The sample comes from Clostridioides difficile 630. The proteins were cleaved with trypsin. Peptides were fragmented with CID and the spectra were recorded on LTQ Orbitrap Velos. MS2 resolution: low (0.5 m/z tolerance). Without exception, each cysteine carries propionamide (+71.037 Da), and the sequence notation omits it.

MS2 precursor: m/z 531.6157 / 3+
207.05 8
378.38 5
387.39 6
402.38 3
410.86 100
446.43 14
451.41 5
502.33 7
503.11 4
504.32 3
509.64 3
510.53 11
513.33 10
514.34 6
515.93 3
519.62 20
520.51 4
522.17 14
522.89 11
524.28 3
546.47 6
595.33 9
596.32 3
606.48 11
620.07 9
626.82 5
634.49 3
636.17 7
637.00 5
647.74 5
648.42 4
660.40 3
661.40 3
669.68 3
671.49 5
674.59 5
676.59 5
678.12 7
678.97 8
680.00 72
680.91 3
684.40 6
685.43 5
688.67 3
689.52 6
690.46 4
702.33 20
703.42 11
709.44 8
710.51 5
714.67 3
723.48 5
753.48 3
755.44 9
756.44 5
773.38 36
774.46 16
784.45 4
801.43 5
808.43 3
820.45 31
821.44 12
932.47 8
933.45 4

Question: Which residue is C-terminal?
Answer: It is lysine (K).

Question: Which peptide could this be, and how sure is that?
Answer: QIIFAEAPQAETFK 99%

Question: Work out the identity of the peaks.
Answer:
524.28 → y4
595.33 → y5 +A
723.48 → y6 +Q
820.45 → y7 +P
410.86 → y7^2
446.43 → y8^2 +A
510.53 → y9^2 +E
546.47 → y10^2 +A
620.07 → y11^2 +F
502.33 → b4
702.33 → b6 +AE
773.38 → b7 +A
684.40 → b6-18
755.44 → b7-18
596.32 → y5 isotope
703.42 → b6 isotope
774.46 → b7 isotope
821.44 → y7 isotope

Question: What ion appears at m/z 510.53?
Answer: The peak at m/z 510.53 is assigned to y9^2, which represents the last 9 residues (EAPQAETFK), charge 2+.